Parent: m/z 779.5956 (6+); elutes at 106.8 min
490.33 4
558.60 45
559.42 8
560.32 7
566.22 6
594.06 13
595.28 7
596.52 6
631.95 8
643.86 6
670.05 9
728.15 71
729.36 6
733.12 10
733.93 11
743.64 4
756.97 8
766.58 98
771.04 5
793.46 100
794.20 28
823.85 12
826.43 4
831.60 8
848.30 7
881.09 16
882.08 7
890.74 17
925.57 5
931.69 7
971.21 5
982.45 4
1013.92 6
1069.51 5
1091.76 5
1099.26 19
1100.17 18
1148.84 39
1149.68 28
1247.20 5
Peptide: [+229.1629]-FVPREEGPYEVEVTYDGVPVPGSPFPLEAVAPTK[+229.1629]PSK[+229.1629] (0.90)
PTMs: a TMT 6/10/11-plex tag on the N-terminus, a TMT 6/10/11-plex tag on K34 and a TMT 6/10/11-plex tag on K37; Error: +4.6 ppm; Share of listed intensity explained: 37%; Species: Mus musculus; Precursor neutral mass: 4671.530 Da; Stretches of unproven order: F1-E12, Y15-G17, P19-L27, E28-V30, P32-K37
What each peak is:
y6^2	558.60
y7^2	594.06
y10^2	743.64
y19^3	793.46
b12^2	831.60
b13^2	881.09
b14^2	931.69
b17^2	1099.26
b18^2	1148.84

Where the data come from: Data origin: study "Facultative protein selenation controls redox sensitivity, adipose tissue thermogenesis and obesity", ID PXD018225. Sample from Mus musculus. The proteins were cleaved with trypsin. Instrument = LTQ Orbitrap Velos; fragmentation = CID. Fragment m/z values are accurate only to about 0.5.